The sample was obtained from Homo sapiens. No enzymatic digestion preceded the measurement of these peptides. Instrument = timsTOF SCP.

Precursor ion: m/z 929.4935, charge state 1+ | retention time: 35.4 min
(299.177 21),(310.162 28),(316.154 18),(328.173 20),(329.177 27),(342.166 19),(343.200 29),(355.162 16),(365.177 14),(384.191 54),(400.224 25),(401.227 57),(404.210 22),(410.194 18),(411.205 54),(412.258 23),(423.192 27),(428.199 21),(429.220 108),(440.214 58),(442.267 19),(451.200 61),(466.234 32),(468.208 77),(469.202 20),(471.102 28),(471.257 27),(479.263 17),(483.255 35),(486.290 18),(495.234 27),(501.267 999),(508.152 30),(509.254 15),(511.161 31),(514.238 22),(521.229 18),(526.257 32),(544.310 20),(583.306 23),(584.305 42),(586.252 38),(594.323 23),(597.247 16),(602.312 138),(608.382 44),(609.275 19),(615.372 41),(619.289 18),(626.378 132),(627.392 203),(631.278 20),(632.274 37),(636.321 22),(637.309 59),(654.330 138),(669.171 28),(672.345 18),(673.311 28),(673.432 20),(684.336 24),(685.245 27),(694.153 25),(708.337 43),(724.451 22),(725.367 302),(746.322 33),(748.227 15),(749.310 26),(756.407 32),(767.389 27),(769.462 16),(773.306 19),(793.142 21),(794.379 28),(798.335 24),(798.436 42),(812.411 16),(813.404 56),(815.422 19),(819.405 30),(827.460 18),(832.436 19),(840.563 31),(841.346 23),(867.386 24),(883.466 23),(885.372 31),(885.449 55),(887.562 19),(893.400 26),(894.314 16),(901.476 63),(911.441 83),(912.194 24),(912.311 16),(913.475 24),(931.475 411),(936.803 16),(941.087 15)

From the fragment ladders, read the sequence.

Precursor (1+) at m/z 929.4935: neutral mass 928.486 Da.

The y series goes from the C-terminus, and its starting value is water plus a proton (19.018):
y(n) 404.210: +385.192 = a gap of unknown composition
y(n) 501.267: +97.057 = P
y(n) 602.312: +101.045 = T
y(n) 798.436: +196.124 = possibly P + V
Last y -> MH+ (whole peptide): 131.06 = M

b-ion ladder, read starting at the N-terminus, from a single proton (1.007):
b(n) 328.173: +327.166 = a gap of unknown composition
b(n) 429.220: +101.047 = T
b(n) 526.257: +97.037 = P
b(n) 654.330: +128.073 = Q
b(n) 725.367: +71.037 = A
b(n) 812.411: +87.044 = S
Step from the final b ion to the whole peptide (MH+ - H2O): 99.07 = V

Reading, N- to C-terminus: M<196.124>TPQASV (unresolved stretches are given as masses).

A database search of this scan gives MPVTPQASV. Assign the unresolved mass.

- PV: calculated 196.121, observed 196.124
Peptide mass: 928.469 Da (calculated).

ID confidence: 99%
Peak identities: 404.210 y4, 501.267 y5, 602.312 y6, 798.436 y8, 328.173 b3, 429.220 b4, 526.257 b5, 654.330 b6, 725.367 b7, 812.411 b8, 483.255 y5-H2O, 584.305 y6-H2O, 684.336 y7-NH3, 411.205 b4-H2O, 636.321 b6-H2O, 637.309 b6-NH3, 708.337 b7-NH3, 794.379 b8-H2O, 401.227 a4, 911.441 prec-H2O, 384.191 PQAS internal, 594.323 PVTPQA internal